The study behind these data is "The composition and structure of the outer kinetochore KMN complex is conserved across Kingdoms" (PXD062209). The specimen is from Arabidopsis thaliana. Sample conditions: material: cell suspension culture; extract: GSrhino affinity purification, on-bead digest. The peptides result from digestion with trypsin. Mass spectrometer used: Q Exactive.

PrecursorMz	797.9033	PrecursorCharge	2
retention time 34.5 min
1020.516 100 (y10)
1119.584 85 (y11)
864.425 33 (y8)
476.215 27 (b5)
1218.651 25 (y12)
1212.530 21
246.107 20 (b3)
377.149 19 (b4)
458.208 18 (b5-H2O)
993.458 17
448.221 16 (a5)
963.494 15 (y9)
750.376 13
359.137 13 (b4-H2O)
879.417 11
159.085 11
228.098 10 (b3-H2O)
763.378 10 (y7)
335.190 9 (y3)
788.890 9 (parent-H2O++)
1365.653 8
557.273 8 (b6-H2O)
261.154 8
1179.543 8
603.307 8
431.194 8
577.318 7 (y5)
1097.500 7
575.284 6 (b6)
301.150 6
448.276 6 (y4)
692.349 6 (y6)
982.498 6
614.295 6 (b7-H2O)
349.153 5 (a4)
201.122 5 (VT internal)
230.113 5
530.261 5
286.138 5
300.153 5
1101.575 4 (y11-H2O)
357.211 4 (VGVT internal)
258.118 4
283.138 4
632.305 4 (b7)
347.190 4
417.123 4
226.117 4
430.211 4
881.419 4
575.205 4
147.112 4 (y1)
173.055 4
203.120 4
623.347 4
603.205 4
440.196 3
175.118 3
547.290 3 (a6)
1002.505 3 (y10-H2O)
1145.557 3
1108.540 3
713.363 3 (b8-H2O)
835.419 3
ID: TGSMVVGVTADEISTK - secure, 99%
Modified residues: none; Precursor mass error: +0.0 ppm; Intensity explained: 69%; Backbone bonds with an ion: 12 of 15; Observed mass: 1593.792 Da; Residues the ladder does not order: T1-S3, S14-T15